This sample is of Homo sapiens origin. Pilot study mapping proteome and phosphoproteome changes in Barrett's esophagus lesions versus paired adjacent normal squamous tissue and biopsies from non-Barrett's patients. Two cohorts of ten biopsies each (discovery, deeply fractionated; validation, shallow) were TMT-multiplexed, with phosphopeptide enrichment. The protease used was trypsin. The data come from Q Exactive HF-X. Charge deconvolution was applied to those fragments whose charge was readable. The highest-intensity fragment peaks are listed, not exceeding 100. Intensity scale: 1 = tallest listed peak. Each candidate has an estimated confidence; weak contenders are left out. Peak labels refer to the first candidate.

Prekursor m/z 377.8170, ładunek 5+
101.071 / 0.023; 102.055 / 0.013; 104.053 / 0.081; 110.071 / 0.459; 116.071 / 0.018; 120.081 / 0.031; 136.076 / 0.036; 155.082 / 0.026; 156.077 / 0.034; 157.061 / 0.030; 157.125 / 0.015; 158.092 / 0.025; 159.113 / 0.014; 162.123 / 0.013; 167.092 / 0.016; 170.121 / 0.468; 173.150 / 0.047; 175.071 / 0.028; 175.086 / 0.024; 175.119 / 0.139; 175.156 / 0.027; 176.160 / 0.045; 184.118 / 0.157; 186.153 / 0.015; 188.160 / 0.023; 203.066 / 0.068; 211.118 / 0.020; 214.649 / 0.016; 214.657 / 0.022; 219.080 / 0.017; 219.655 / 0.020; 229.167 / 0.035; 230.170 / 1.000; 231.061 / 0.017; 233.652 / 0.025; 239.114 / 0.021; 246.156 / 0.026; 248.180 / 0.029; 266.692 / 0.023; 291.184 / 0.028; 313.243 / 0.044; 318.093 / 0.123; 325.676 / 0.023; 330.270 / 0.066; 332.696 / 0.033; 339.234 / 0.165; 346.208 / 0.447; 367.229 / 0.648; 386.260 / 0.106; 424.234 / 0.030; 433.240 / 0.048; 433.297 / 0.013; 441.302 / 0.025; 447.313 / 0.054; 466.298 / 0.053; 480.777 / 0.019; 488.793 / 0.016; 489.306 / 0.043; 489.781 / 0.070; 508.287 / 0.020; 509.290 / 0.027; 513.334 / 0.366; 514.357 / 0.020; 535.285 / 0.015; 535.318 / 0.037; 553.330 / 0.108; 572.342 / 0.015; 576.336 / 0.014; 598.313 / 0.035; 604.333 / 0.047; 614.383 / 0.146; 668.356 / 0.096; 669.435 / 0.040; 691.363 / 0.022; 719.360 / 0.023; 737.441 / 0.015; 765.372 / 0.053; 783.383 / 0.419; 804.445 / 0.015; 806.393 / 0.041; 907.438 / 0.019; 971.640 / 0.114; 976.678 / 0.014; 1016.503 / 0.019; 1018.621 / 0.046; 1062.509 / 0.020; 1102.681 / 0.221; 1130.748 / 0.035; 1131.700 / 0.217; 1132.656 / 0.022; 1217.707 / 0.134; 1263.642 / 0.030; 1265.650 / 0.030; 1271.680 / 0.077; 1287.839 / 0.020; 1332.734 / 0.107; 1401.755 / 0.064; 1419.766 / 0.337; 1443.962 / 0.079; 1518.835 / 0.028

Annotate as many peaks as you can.
513.33 (y2); 614.38 (y3); 971.64 (y4); 1102.68 (y5); 1217.71 (y6); 1332.73 (y7); 1419.77 (y8); 1518.84 (y9); 367.23 (b1); 184.12 (b1^2+); 466.30 (b2); 233.65 (b2^2+); 553.33 (b3); 668.36 (b4); 783.38 (b5); 1271.68 (b7); 1401.76 (y8-H2O); 535.32 (b3-H2O); 325.68 (b4-H2O^2+); 765.37 (b5-H2O); 339.23 (a1); 175.07 (int(SD-CO)); 203.07 (int(SD)); 211.12 (int(TH-CO)); 231.06 (int(DD)); 239.11 (int(TH)); 318.09 (int(SDD)); 489.31 (int(MK[TMT6plex])); 604.33 (int(DMK[TMT6plex])); 719.36 (int(DDMK[TMT6plex])); 104.05 (imm. M); 110.07 (imm. H); 230.17 (intact tag)

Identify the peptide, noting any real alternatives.
[TMT6plex]-HVSDDMK[TMT6plex]THK[TMT6plex]
Probability: 99%
Lower-ranked matches: none

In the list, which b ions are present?
b1, b2, b3, b4, b5 and b7.